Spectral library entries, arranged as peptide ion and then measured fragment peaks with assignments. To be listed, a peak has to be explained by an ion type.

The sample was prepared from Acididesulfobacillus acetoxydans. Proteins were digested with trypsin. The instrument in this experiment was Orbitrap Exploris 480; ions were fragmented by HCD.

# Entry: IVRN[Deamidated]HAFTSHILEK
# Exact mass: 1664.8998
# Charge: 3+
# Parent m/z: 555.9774
110.072:48% = imm. H; 120.081:25% = imm. F; 129.103:100% = y1-18; 130.087:33% = y1-17
147.113:49% = y1; 258.147:23% = y2-18; 276.157:18% = y2; 311.179:71% = b5^2
346.698:46% = b6^2; 389.239:15% = y3; 484.286:27% = b4; 549.967:19% = precursor-18^3
550.301:24% = precursor-17^3; 573.800:31% = b10-18^2; 582.802:53% = b10^2; 621.351:34% = b5
639.353:28% = b11^2; 726.421:21% = y6; 760.402:17% = b13^2; 827.469:32% = y7
974.526:24% = y8; 1027.540:14% = b9
Certainty: 95%

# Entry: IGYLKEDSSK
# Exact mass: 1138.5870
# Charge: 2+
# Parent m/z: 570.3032
129.103:66% = y1-18; 136.076:59% = imm. Y; 147.114:21% = y1; 321.179:19% = y3
334.177:30% = b3; 485.251:36% = y8^2; 513.760:100% = y9^2; 561.295:47% = precursor-18^2
565.248:24% = y5; 693.344:59% = y6; 806.428:41% = y7; 969.499:19% = y8
1026.514:45% = y9
Certainty: 99%

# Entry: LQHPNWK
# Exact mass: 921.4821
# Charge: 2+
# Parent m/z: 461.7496
110.072:89% = imm. H; 129.103:91% = y1-18; 130.087:20% = y1-17; 147.114:27% = y1
242.152:28% = b2; 333.195:29% = y2; 341.180:23% = y5^2; 379.212:34% = b3
447.238:27% = y3; 544.291:100% = y4; 681.346:44% = y5; 792.377:18% = y6-17
Certainty: 99%